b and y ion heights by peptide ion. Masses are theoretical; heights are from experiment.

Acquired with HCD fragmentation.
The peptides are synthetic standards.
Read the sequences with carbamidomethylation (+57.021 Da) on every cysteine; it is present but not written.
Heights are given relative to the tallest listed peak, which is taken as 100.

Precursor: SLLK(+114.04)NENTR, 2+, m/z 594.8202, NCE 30
175.119; 9 <y1>
201.123; 48 <b2>
276.167; 9 <y2>
314.207; 9 <b3>
390.210; 14 <y3>
438.220; 25 <y6(2+)>
494.762; 100 <y7(2+)>
519.252; 18 <y4>
551.304; 11 <y8(2+)>
556.345; 8 <b4>
633.295; 87 <y5>
875.433; 85 <y6>
988.517; 56 <y7>

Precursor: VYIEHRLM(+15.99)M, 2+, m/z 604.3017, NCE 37
150.058; 8 <y1>
263.139; 100 <b2>
297.094; 12 <y2>
352.173; 21 <y5(2+)>
376.223; 4 <b3>
399.716; 10 <b6(2+)>
416.694; 8 <y6(2+)>
473.236; 12 <y7(2+)>
554.768; 10 <y8(2+)>
566.279; 21 <y4>
703.338; 79 <y5>
798.426; 22 <b6>
832.380; 91 <y6>
945.464; 61 <y7>
1108.528; 10 <y8>

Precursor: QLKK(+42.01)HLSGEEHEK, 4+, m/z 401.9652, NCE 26
147.113; 9 <y1>
207.111; 15 <y3(2+)>
242.150; 1 <b2>
271.632; 16 <y4(2+)>
276.155; 12 <y2>
310.151; 1 <y8(3+)>
339.208; 1 <b5(2+)>
355.837; 7 <y9(3+)>
364.664; 12 <y6(2+)>
395.750; 1 <b6(2+)>
398.216; 100 <b10(3+)>
408.180; 46 <y7(2+)>
412.539; 12 <y10(3+)>
413.214; 22 <y3>
443.902; 4 <b11(3+)>
455.237; 13 <y11(3+)>
464.722; 17 <y8(2+)>
486.916; 23 <b12(3+)>
492.932; 12 <y12(3+)>
532.298; 2 <b9(2+)>
533.252; 7 <y9(2+)>
542.257; 9 <y4>
618.304; 3 <y10(2+)>
671.299; 6 <y5>
728.321; 17 <y6>
815.353; 24 <y7>

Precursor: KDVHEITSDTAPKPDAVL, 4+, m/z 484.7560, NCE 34
132.102; 100 <y1>
231.170; 5 <y2>
244.129; 4 <b2>
305.153; 5 <b5(2+)>
343.198; 3 <b3>
361.695; 5 <b6(2+)>
412.219; 19 <b7(2+)>
455.735; 5 <b8(2+)>
480.257; 11 <b4>
513.249; 20 <b9(2+)>
545.606; 3 <b15(3+)>
557.293; 1 <y11(2+)>
569.285; 2 <b16(3+)>
599.291; 8 <b11(2+)>
602.307; 2 <b17(3+)>
603.307; 2 <y17(3+)>
609.299; 17 <b5>
647.817; 2 <b12(2+)>
711.865; 1 <b13(2+)>
722.383; 13 <b6>
739.435; 5 <y7>
817.905; 4 <b15(2+)>
823.431; 5 <b7>
853.423; 9 <b16(2+)>
910.463; 2 <b8>
1025.490; 7 <b9>
1126.537; 4 <b10>
1197.575; 15 <b11>

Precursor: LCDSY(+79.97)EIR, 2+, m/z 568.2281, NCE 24
175.119; 6 <y1>
274.122; 37 <b2>
288.203; 7 <y2>
389.149; 8 <b3>
417.246; 3 <y3>
431.671; 1 <y6(2+)>
476.181; 2 <b4>
511.686; 66 <y7(2+)>
660.275; 6 <y4>
747.307; 20 <y5>
848.253; 3 <b6>
862.334; 100 <y6>
961.337; 1 <b7>
1022.365; 17 <y7>

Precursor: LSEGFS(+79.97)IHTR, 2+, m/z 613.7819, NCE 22
175.119; 20 <y1>
201.123; 63 <b2>
276.167; 30 <y2>
330.166; 15 <b3>
387.187; 13 <b4>
413.226; 56 <y3>
449.203; 23 <y7(2+)>
513.724; 85 <y8(2+)>
526.310; 21 <y4>
557.240; 100 <y9(2+)>
693.308; 60 <y5>
840.376; 10 <y6>
897.398; 75 <y7>
951.397; 20 <b8>
1026.440; 39 <y8>
1113.472; 24 <y9>

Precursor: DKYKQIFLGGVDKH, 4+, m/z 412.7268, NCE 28
142.589; 2 <y2(2+)>
156.077; 90 <y1>
200.103; 6 <y3(2+)>
244.129; 41 <b2>
249.637; 12 <y4(2+)>
278.148; 24 <y5(2+)>
284.172; 27 <y2>
291.492; 2 <y8(3+)>
306.659; 40 <y6(2+)>
332.177; 11 <b5(2+)>
363.201; 45 <y7(2+)>
371.873; 3 <y10(3+)>
388.719; 14 <b6(2+)>
399.199; 75 <y3>
407.193; 18 <b3>
414.572; 9 <y11(3+)>
436.735; 53 <y8(2+)>
462.253; 29 <b7(2+)>
468.926; 18 <y12(3+)>
493.277; 28 <y9(2+)>
498.267; 17 <y4>
511.624; 5 <y13(3+)>
518.795; 6 <b8(2+)>
535.287; 14 <b4>
547.306; 6 <b9(2+)>
555.289; 25 <y5>
557.306; 9 <y10(2+)>
575.816; 7 <b10(2+)>
612.310; 100 <y6>
663.346; 14 <b5>
682.864; 3 <b12(2+)>
725.394; 25 <y7>
776.430; 5 <b6>
872.462; 5 <y8>
923.499; 4 <b7>

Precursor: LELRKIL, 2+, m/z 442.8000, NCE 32
132.102; 31 <y1>
243.134; 26 <b2>
245.186; 49 <y2>
320.711; 4 <b5(2+)>
321.737; 11 <y5(2+)>
377.253; 61 <b6(2+)>
386.258; 20 <y6(2+)>
512.319; 4 <b4>
529.382; 18 <y4>
640.414; 69 <b5>
642.466; 84 <y5>
753.498; 22 <b6>
771.509; 100 <y6>

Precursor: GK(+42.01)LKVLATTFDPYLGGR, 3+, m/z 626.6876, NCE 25
228.134; 8 <b2>
289.162; 11 <y3>
331.685; 51 <y6(2+)>
341.218; 4 <b3>
376.755; 2 <b7(2+)>
389.198; 8 <y7(2+)>
402.246; 9 <y4>
427.279; 3 <b8(2+)>
462.732; 2 <y8(2+)>
477.803; 3 <b9(2+)>
565.309; 10 <y5>
568.382; 4 <b5>
608.850; 5 <b11(2+)>
657.377; 3 <b12(2+)>
662.362; 100 <y6>
681.466; 9 <b6>
752.503; 18 <b7>
777.389; 40 <y7>
853.551; 12 <b8>
924.457; 21 <y8>
954.598; 10 <b9>
1025.505; 5 <y9>
1101.667; 3 <b10>
1216.694; 12 <b11>

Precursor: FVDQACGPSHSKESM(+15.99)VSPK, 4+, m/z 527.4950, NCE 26
147.113; 1 <y1>
244.166; 4 <y2>
247.144; 26 <b2>
362.171; 4 <b3>
443.887; 1 <y12(3+)>
462.894; 2 <y13(3+)>
490.230; 2 <b4>
504.755; 2 <y9(2+)>
510.893; 1 <b14(3+)>
516.238; 7 <y14(3+)>
539.917; 11 <y15(3+)>
561.267; 2 <b5>
573.285; 3 <y10(2+)>
582.603; 6 <y16(3+)>
616.801; 1 <y11(2+)>
620.945; 100 <y17(3+)>
621.938; 19 <b17(3+)>
653.968; 18 <y18(3+)>
654.289; 20 <b18(3+)>
664.333; 1 <y6>
665.327; 7 <y12(2+)>
693.838; 24 <y13(2+)>
765.836; 2 <b14(2+)>
773.853; 28 <y14(2+)>
793.376; 2 <y7>
809.372; 45 <y15(2+)>
873.401; 1 <y16(2+)>
930.914; 3 <y17(2+)>